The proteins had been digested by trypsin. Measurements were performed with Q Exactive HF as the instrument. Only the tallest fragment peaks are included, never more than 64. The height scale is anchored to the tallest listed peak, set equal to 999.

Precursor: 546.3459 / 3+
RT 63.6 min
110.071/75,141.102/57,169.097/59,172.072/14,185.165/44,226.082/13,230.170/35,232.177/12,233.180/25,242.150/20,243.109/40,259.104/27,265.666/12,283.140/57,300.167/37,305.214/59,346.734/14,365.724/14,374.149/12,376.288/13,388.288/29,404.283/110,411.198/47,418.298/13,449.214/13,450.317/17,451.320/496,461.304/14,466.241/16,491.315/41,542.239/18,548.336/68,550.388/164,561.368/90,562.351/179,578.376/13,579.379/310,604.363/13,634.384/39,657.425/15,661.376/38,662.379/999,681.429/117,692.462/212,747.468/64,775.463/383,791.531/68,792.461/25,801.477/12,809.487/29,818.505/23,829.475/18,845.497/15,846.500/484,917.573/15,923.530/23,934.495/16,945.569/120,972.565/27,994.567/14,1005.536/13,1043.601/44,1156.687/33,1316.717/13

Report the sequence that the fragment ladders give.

Precursor neutral mass is 1636.016 Da (m/z 546.3459, charge state 3+).

y ladder (C-terminus first), start = water + proton (19.018):
y1 451.320: +432.302 = K(+304.21)
y2 579.379: +128.059 = Q
y3 692.462: +113.083 = L/I
y4 791.531: +99.069 = V
From: last y ion; to: whole peptide (MH+); difference: 845.49 = a gap, not read here

Starting from a proton (1.007), the b series reads from the N-terminus:
b1 404.283: +403.276 = V with the terminal +304.21
b2 491.315: +87.032 = S
b3 548.336: +57.021 = G
b4 662.379: +114.043 = N
b5 775.463: +113.084 = L/I
b6 846.500: +71.037 = A
b7 945.569: +99.069 = V
Going from the last b ion to the whole peptide (MH+ minus water): 673.44 = a gap, not read here

The peptide comes out as [TMTpro]-VSGNLAVIQK[TMTpro], calculated mass 1636.017 Da. These steps cannot tell L from I.

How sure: 0.99
Matched peaks:
- y1, 451.320
- y2, 579.379
- y3, 692.462
- y3++, 346.734
- y4, 791.531
- b1, 404.283
- b2, 491.315
- b3, 548.336
- b4, 662.379
- b5, 775.463
- b6, 846.500
- b7, 945.569
- y2-H2O, 561.368
- y2-NH3, 562.351
- b6-NH3, 829.475
- a1, 376.288
- a4, 634.384
- a5, 747.468
- a6, 818.505
- a7, 917.573
- internal-GN, 172.072
- internal-IQ, 242.150
- internal-SGN, 259.104
- whole tag, 305.214